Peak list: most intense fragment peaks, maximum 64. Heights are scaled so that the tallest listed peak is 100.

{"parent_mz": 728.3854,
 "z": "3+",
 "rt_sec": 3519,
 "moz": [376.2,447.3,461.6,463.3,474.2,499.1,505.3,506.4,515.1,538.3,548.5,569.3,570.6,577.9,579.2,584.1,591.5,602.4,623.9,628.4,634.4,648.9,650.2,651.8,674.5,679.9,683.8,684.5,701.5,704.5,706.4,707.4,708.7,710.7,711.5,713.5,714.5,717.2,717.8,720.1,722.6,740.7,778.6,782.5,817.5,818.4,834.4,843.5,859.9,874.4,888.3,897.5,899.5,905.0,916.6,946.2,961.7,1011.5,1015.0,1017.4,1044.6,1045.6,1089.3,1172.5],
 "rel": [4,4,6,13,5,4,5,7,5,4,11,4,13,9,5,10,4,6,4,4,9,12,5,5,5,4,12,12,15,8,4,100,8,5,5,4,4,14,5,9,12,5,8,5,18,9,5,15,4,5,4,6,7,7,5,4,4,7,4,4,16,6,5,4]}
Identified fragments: y6 (704.5), y7 (817.5), y8 (916.6), y9 (1044.6), y12^2+ (720.1), b3 (591.5), b6 (874.4), b7 (1011.5), b8^2+ (570.6), b9^2+ (634.4), b10^2+ (683.8), b14^2+ (897.5), b15^2+ (961.7), y10-18^2+ (577.9), precursor-18^3+ (722.6), y7 13C (818.4), y9 13C (1045.6)
Match: (+229.16)-TM(+15.99)LPGEHQQVLSNLQSR
Estimated confidence: high
Precursor error: -1.1 ppm | Explained intensity: 28% | Bonds covered: 10 of 16 | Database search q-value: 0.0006 | From protein: Dystonin (DST, Q03001) | Organism: Homo sapiens | Observed mass: 2182.134 Da | Order not fixed by the main ion series: T1-L3, P4-G5, S12-L14, S16-R17

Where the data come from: Source species: Homo sapiens. Sample conditions: fraction: 2. The enzyme used for digestion was trypsin. Instrument: Orbitrap Fusion Lumos (fragmentation by CID). Fragment m/z values are accurate only to about 0.5.